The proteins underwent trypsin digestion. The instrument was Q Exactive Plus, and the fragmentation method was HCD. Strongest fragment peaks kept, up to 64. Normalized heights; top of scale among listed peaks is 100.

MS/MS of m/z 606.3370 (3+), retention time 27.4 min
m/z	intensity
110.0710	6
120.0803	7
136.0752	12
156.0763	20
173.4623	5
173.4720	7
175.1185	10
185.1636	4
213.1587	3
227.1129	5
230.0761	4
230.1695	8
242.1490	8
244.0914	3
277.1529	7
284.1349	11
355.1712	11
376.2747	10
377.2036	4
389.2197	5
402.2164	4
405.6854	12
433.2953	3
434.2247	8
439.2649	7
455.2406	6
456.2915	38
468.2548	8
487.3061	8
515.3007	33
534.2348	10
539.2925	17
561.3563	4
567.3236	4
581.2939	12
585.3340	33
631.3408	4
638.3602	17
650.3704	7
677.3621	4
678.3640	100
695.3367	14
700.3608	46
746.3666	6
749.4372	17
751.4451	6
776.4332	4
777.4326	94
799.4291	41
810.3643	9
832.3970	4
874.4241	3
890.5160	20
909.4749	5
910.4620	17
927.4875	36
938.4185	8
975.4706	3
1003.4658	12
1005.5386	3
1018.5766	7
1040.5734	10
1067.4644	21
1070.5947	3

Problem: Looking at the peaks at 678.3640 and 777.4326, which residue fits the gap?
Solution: Delta = 99.0686; match: valine (V) (residue mass 99.0684).

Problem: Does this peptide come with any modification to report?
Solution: Yes. Modification entry: a TMT 6/10/11-plex tag on the N-terminus and deamidation on N1.

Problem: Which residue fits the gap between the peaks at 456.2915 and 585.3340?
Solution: The residue mass of glutamate (E) is 129.0426, which matches the gap of 129.0425.

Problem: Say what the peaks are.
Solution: b4 (678.3640), b5 (777.4326), y6 (700.3608), y7 (799.4291), y4 (456.2915), y8 (927.4875), y5 (585.3340), b3 (515.3007), b6 (890.5160), a5 (749.4372), y8-NH3 (910.4620), imm. Y (136.0752), y1 (175.1185), y9 (1040.5734), a3 (487.3061), int(IQ) (242.1490), whole tag (230.1695), a4 (650.3704), int(IY) (277.1529), y4-NH3 (439.2649), b7 (1018.5766), y8-H2O(2+) (455.2406), y8-H2O (909.4749), y5-H2O (567.3236), int(VI-CO) (185.1636), b2 (402.2164), int(VI) (213.1587)

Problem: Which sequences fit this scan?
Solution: [TMT6plex]-N[Deamidated]GIYVIQVDEPALR 0.98

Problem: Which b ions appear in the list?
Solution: b2, b3, b4, b5, b6 and b7.

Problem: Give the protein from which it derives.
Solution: 5-methyltetrahydropteroyltriglutamate--homocysteine S-methyltransferase (CTHT_0023250, G0S4R4, Chaetomium thermophilum), residues 601 to 614.